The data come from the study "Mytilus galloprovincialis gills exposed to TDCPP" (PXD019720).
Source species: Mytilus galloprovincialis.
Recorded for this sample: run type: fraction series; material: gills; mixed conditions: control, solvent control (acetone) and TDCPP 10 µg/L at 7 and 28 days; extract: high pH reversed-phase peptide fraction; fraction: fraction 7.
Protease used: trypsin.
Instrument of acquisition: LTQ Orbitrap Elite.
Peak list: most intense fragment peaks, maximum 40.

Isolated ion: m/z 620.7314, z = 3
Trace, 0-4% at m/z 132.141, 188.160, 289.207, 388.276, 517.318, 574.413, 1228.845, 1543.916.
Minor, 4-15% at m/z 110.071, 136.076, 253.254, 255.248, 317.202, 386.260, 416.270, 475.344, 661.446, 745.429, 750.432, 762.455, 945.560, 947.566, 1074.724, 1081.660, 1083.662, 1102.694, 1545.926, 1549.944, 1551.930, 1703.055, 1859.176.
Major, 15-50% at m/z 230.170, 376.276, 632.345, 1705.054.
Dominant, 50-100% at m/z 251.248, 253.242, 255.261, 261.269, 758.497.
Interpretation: [+229.1629]-SVTDLK[+229.1629]PSVVK[+229.1629] (confidence 0.99)
PTMs: a TMT 6/10/11-plex tag on the N-terminus, a TMT 6/10/11-plex tag on K6 and a TMT 6/10/11-plex tag on K11 | Theoretical neutral mass: 1859.1700 Da | Mass error: +1.3 ppm | Explained intensity: 31% | Bond coverage: 10 of 10 | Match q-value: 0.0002 | Species: Mytilus galloprovincialis | Measured neutral mass: 1859.172 Da | Residues the ladder does not order: none
Fragment assignments:
cleaved tag: 230.170
a1: 289.207
b1: 317.202
y1: 376.276
a2: 388.276
b2: 416.270
y2: 475.344
b3: 517.318
y3: 574.413
b4: 632.345
y4: 661.446
b5: 745.429
y5: 758.497
b6: 1102.694
y7: 1228.845